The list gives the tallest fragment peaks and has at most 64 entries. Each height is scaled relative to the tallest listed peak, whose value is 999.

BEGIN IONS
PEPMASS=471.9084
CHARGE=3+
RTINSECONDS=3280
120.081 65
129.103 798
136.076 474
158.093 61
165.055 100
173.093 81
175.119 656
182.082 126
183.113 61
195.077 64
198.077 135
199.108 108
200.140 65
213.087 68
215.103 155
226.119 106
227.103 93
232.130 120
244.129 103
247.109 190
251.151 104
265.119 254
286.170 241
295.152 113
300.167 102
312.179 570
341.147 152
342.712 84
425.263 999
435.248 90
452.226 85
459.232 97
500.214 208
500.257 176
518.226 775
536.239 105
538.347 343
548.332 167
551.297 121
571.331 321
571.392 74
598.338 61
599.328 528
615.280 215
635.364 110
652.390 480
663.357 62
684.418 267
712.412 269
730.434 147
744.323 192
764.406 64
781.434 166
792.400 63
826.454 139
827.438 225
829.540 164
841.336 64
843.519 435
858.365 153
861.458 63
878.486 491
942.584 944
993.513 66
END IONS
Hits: {"EYKDPENILHR": "very high"}
Modifications: none; Chemical formula: C62H96N18O20; Calculated mass: 1412.7048 Da; Error: -1.0 ppm; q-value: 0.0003; Neutral mass: 1412.703 Da; Residues the ladder does not order: E1-K3
Fragment annotation: 175.119 [y1]; 312.179 [y2]; 425.263 [y3]; 538.347 [y4]; 652.390 [y5]; 781.434 [y6]; 878.486 [y7]; 993.513 [y8]; 536.239 [b4]; 158.093 [y1-17]; 295.152 [y2-17]; 635.364 [y5-17]; 764.406 [y6-17]; 861.458 [y7-17]; 518.226 [b4-18]; 615.280 [b5-18]; 744.323 [b6-18]; 858.365 [b7-18]; 265.119 [a2]; 199.108 [int(PE-28)]; 213.087 [int(DP)]; 227.103 [int(PE)]; 244.129 [int(KD)]; 251.151 [int(LH)]; 341.147 [int(PEN)]; 136.076 [Y immonium]

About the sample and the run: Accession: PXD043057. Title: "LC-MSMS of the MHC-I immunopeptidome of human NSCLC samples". organism=Homo sapiens. Sample conditions: material: lung tumor tissue; clinical group: non-small cell lung carcinoma; extract: MHC class I immunoprecipitation (W6/32), eluted peptides. The peptides under study were measured in the absence of a protease digestion step. The spectra were recorded on orbitrap.